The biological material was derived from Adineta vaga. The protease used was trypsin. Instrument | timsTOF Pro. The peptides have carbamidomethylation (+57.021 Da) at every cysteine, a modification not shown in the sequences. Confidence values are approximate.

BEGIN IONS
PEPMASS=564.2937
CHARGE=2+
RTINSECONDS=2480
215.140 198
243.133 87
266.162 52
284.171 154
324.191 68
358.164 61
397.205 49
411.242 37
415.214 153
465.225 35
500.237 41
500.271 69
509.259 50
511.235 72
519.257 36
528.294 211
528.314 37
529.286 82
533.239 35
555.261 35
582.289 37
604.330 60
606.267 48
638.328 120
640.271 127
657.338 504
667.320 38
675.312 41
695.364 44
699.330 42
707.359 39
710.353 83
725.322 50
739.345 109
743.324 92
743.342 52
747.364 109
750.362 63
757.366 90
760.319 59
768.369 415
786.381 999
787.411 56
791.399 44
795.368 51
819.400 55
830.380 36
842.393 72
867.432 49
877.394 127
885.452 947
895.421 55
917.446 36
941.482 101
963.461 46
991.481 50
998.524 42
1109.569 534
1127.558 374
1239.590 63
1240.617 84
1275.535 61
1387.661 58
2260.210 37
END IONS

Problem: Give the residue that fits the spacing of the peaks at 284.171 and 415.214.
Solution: The difference is 131.043, which corresponds to methionine (M), residue mass 131.040.

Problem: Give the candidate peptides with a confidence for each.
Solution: ELVEELMHK
Match probability: 99%

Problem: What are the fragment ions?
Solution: 284.17 (y2), 415.21 (y3), 528.29 (y4), 657.34 (y5), 786.38 (y6), 885.45 (y7), 998.52 (y8), 243.13 (b2), 266.16 (y2-H2O), 768.37 (y6-H2O), 867.43 (y7-H2O), 324.19 (b3-H2O), 695.36 (b6-H2O), 963.46 (b8-H2O), 215.14 (a2), 511.24 (internal-ELMH)

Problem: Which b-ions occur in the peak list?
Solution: b2.

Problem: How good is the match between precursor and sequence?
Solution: Theoretical m/z 564.2919; mass error +3.2 ppm.